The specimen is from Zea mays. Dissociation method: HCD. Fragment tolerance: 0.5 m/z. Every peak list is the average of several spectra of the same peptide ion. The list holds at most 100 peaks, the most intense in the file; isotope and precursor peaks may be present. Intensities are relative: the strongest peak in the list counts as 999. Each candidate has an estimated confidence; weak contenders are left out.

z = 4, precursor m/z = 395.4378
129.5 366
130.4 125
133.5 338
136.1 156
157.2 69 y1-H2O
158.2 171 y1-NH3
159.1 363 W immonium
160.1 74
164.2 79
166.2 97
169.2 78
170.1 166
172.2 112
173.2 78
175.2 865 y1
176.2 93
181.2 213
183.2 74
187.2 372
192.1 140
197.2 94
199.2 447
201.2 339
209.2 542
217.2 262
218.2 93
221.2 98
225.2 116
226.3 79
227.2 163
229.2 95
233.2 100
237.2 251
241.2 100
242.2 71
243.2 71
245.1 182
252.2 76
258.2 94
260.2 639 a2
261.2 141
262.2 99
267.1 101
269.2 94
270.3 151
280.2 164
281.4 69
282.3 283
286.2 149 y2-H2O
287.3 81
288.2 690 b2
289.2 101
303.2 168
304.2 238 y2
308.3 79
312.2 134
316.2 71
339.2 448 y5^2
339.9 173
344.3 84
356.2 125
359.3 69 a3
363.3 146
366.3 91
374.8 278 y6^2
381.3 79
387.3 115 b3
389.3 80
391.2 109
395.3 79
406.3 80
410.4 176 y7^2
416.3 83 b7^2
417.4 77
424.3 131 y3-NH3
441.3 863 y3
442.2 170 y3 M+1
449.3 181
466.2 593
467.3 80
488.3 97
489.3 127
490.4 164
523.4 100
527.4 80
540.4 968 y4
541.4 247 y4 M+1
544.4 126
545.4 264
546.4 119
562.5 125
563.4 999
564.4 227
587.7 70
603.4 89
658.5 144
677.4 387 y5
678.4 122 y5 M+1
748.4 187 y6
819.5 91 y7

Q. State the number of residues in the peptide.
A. 13 amino acid residues.

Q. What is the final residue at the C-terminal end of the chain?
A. R = arginine.

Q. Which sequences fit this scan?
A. TWVEDEAAHVHER
Confidence: 99%

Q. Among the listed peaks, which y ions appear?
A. y1, y2, y3, y4, y5, y6 and y7.

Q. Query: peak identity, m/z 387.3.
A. The signal at m/z 387.3 corresponds to b3, namely the first 3 residues (TWV), charge 1+.

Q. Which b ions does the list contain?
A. b2, b3 and b7.